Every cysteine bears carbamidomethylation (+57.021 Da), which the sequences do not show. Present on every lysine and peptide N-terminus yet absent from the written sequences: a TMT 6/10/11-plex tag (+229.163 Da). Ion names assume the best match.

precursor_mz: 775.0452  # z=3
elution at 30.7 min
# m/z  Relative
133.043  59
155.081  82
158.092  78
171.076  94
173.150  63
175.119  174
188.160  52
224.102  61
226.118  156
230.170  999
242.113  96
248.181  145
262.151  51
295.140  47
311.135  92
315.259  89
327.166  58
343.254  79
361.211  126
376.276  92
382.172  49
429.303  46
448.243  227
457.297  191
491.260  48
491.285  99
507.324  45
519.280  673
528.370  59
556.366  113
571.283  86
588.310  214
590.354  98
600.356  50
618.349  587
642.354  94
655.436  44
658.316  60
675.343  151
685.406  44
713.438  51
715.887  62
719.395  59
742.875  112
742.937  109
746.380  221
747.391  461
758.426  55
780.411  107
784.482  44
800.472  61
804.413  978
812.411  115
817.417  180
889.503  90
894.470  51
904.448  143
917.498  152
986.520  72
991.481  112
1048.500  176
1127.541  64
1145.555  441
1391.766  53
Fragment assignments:
  230.170 whole tag
  804.413 b6+
  519.280 b3+
  618.349 b4+
  747.391 b5+
  1145.555 y12+
  448.243 b2+
  746.380 y7+
  588.310 y5+
  817.417 y8+
  1048.500 y11+
  175.119 y1+
  226.118 internal-PQ
  917.498 b7+
  675.343 y6+
  904.448 y9+
  361.211 b1+
  991.481 y10+
  491.285 a3+
  590.354 a4+
  242.113 internal-PGS
  889.503 a7+
  571.283 y5-NH3+
  155.081 internal-PG
  158.092 y1-NH3+
  1127.541 y12-H2O+
  224.102 internal-PGS-H2O
  658.316 y6-NH3+
  133.043 immonium C(cam)
  719.395 a5+
  327.166 internal-PQT
  262.151 y2+
  491.260 y4+
Candidates, best first:
  MSAVEGICTPGSSAASPQTSR [99%]
Formula: C91[13C]4H160N27[15N]O35S2
Intensity explained: 75%
Backbone bonds with an ion: 18 of 20
Observed mass: 2322.114 Da
Order not fixed by the main ion series: C8-T9, Q18-T19

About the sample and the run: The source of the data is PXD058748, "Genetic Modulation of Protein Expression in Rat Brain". Sampled organism(s): Rattus norvegicus. Peptides were generated by digestion with trypsin. Spectra were recorded on Orbitrap Fusion using HCD fragmentation.